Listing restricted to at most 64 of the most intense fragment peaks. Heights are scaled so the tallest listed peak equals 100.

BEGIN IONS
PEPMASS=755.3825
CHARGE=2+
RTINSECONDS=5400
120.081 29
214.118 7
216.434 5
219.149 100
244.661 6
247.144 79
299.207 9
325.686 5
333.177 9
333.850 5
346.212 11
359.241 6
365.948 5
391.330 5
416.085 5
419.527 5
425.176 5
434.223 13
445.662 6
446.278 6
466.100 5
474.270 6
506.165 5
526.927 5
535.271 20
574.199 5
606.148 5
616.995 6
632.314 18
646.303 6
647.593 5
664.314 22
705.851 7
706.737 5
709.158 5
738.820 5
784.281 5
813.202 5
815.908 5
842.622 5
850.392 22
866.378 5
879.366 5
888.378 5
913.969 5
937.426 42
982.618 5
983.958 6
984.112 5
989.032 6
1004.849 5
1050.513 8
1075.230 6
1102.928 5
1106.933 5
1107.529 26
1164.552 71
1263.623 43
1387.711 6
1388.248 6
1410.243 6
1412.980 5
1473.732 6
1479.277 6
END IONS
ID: VFVGGLSWETTGEK
Assignment confidence: 99%
Modifications: none | Formula: C69H104N16O22 | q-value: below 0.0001 | From protein: RRM domain-containing protein (CHLRE_07g330300v5, A0A2K3DJU4) | Taxon: Chlamydomonas reinhardtii | Observed mass: 1508.750 Da | Order not shown by the fragments: G12-K14
Assigned peaks: 120.081 = immonium F | 214.118 = internal-VGG | 219.149 = a2+ | 247.144 = b2+ | 333.177 = y3+ | 346.212 = b3+ | 434.223 = y4+ | 535.271 = y5+ | 632.314 = y12++ | 646.303 = y6-H2O+ | 664.314 = y6+ | 705.851 = y13++ | 850.392 = y7+ | 937.426 = y8+ | 1050.513 = y9+ | 1107.529 = y10+ | 1164.552 = y11+ | 1263.623 = y12+

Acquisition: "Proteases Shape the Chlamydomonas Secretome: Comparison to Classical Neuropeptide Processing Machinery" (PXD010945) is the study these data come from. The sample originates from Chlamydomonas reinhardtii. The peptides come from proteins digested with trypsin. The experiment used Orbitrap Fusion as its mass spectrometer.